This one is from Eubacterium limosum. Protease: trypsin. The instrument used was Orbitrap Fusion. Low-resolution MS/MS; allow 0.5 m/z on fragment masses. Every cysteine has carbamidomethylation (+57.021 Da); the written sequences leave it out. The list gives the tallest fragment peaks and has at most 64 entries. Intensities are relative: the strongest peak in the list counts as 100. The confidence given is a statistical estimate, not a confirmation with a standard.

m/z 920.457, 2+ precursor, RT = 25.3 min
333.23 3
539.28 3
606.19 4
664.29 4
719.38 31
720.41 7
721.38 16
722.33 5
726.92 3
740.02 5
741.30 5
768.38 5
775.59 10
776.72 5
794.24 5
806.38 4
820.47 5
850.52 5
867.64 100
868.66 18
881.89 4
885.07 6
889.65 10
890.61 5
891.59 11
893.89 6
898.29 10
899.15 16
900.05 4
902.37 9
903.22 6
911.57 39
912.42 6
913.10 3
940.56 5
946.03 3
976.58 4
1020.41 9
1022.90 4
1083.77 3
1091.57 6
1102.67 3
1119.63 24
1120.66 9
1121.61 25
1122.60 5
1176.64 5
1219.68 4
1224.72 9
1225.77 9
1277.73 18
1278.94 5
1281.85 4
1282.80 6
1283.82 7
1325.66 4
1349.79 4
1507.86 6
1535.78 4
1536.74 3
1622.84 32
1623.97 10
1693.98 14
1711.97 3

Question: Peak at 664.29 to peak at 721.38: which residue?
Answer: The peaks are 57.09 apart, matching glycine (G) with residue mass 57.02.

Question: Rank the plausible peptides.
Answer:
- RGYNIDSLTVGTTEDAK | secure

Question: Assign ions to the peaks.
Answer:
* 911.57 = precursor-H2O++
* 1622.84 = b15
* 719.38 = b6
* 1121.61 = y11
* 1119.63 = b10
* 1277.73 = b12
* 721.38 = y7
* 1693.98 = b16
* 891.59 = a8
* 1623.97 = b15 M+1
* 1020.41 = b9
* 1120.66 = b10 M+1
* 902.37 = b8-NH3
* 720.41 = b6 M+1
* 903.22 = b8-NH3 M+1
* 1507.86 = b14
* 1091.57 = a10
* 1176.64 = b11
* 1122.60 = y11 M+1
* 820.47 = y8
* 722.33 = y7 M+1
* 664.29 = y6
* 806.38 = b7
* 1219.68 = y12-NH3
* 1349.79 = y13
* 333.23 = y3
* 1102.67 = b10-NH3